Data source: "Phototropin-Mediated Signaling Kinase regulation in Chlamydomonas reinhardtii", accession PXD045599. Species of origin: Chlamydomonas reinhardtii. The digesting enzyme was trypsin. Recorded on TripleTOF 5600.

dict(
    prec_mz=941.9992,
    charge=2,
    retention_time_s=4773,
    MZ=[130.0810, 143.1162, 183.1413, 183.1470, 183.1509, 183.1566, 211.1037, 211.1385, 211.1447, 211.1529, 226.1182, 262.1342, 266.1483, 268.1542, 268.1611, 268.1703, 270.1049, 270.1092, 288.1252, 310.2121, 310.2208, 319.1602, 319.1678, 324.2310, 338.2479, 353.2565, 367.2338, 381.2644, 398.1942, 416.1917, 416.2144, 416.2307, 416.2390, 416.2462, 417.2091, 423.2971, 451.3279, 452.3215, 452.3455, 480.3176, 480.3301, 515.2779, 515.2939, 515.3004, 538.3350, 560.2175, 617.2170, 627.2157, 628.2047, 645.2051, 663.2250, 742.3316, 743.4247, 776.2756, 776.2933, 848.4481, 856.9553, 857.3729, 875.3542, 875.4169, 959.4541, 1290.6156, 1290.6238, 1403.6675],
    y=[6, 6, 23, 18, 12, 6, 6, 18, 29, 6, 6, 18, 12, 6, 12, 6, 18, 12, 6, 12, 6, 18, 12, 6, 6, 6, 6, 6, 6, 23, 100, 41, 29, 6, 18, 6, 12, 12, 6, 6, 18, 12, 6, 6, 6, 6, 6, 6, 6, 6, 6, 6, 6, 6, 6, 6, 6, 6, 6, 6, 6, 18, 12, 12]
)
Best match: GLPIVLDTDSEDIVPGDK (prob. 0.75)
Measured neutral mass: 1881.984 Da
Ions assigned: a2+ 143.1162, b3+ 268.1611, internal PGD 270.1092, internal PIV 310.2121, y3+ 319.1602, internal IVPG 367.2338, y4+ 416.2144, internal LPIV 423.2971, a5+ 452.3215, b5+ 480.3176, y5+ 515.2779, y9+ 959.4541, y13+ 1403.6675